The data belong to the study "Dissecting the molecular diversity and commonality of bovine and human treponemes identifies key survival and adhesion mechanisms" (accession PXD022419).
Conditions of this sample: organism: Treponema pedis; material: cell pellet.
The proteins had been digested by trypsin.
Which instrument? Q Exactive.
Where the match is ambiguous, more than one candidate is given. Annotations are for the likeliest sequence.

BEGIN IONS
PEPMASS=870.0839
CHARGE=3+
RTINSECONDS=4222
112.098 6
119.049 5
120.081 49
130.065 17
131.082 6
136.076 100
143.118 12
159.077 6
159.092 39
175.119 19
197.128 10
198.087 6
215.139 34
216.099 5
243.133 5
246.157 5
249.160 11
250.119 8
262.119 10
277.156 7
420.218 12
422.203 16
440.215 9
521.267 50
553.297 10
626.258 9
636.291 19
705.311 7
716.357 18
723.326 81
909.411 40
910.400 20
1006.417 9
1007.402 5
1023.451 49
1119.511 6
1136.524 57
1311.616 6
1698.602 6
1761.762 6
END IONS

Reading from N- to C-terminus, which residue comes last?
It is arginine (R).

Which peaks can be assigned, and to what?
175.119 [y1 +R]; 246.157 [y2 +A]; 420.218 [y4 +SS]; 521.267 [y5 +T]; 636.291 [y6 +D]; 723.326 [y7 +S]; 909.411 [y8 +W]; 1023.451 [y9 +N]; 1136.524 [y10 +L]; 1761.762 [y15]; 243.133 [b2 +EL]; 705.311 [y7-H2O]; 1006.417 [y9-NH3]; 1119.511 [y10-NH3]; 440.215 [b5-H2O]; 553.297 [b6-H2O]; 716.357 [b7-H2O]; 215.139 [a2]; 131.082 [int(GT-CO)]; 159.077 [int(GT)]; 198.087 [int(GTG-H2O)]; 216.099 [int(GTG)]; 249.160 [int(IY-CO)]; 262.119 [int(NF)]; 277.156 [int(IY)]; 120.081 [F immonium]; 136.076 [Y immonium]; 159.092 [W immonium]

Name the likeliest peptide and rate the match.
ELGTGIYISNFNYLNWSDTSSAR
Posterior probability: 0.99
Alternatives: -

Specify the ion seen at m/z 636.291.
Ion: y6. m/z: 636.291. Corresponds to the last 6 residues (DTSSAR), charge 1+.

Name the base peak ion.
m/z: 136.076 | Ion: Y immonium | Description: the immonium ion of tyrosine

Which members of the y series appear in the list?
y1, y2, y4, y5, y6, y7, y8, y9, y10 and y15.

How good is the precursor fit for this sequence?
Theoretical m/z 870.0820; mass error +2.2 ppm.